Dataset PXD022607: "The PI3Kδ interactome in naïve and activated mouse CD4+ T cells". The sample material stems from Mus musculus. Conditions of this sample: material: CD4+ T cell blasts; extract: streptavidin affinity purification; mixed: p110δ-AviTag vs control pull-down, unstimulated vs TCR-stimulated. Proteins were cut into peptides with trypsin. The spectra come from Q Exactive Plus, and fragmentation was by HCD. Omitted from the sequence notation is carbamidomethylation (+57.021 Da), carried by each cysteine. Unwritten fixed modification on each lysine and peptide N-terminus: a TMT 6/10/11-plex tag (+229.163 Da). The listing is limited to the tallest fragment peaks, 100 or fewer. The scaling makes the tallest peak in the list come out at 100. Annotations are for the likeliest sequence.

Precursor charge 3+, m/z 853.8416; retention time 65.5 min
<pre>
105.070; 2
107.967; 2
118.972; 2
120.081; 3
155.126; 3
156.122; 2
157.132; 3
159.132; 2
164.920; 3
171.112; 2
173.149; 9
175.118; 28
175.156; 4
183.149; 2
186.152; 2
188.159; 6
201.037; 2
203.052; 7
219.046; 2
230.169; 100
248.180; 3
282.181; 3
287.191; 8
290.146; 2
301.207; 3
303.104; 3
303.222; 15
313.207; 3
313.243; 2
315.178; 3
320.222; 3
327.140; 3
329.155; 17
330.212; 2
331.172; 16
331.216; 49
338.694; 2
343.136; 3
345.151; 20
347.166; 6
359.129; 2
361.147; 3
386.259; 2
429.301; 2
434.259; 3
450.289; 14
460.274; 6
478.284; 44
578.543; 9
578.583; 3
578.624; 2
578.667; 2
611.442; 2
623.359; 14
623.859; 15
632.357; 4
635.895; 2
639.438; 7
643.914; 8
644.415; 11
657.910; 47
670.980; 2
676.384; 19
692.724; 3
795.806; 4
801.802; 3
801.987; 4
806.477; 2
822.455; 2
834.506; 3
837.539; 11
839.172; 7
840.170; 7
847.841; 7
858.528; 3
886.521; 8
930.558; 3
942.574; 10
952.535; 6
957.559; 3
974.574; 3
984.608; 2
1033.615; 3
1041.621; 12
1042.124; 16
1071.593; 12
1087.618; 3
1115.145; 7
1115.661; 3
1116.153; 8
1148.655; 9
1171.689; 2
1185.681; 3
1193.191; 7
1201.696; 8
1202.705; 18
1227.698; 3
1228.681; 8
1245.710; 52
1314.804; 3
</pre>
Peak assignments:
- y(1) +R, 175.118
- y(2) +D, 290.146
- y(6), 952.535
- y(8) +PV, 1148.655
- y(9) +P, 1245.710
- y(9)^2, 623.359
- y(10)^2 +K, 801.987
- y(13)^2 +PIA, 942.574
- y(15)^2 +PT, 1041.621
- b(1) +T, 331.216
- b(2) +F, 478.284
- b(4) +PT, 676.384
- b(6) +PI, 886.521
- b(7) +A, 957.559
- b(8) +K, 1314.804
- b(8)^2, 657.910
- y(9)-18, 1227.698
- y(9)-17, 1228.681
- b(2)-18, 460.274
- a(1), 303.222
- a(2), 450.289
- a(6), 858.528
- parent-18^3, 847.841
- internal-PIA, 282.181
- internal-AK, 429.301
- internal-PIAK, 639.438
- internal-PTPIAK, 837.539
- immonium F, 120.081
- intact tag, 230.169
- y(9)^2 isotope, 623.859
- y(15)^2 isotope, 1042.124
Putative IDs:
* TFPTPIAKPPVFTGKDR (confidence 99%)
Mods: only the fixed ones | Formula: C112[13C]12H198N25[15N]3O29 | Monoisotopic mass: 2558.5193 Da | Error: -6.4 ppm | Matched intensity: 62% | Bonds covered: 10 of 16 | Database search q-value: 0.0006 | From protein: Lipoamide acyltransferase component of branched-chain alpha-keto acid dehydrogenase complex, mitochondrial (Dbt, P53395) | Taxon: Mus musculus | Precursor neutral mass: 2558.503 Da | Residues whose order the peaks leave open: P3-T4, P5-I6, P10-V11, F12-K15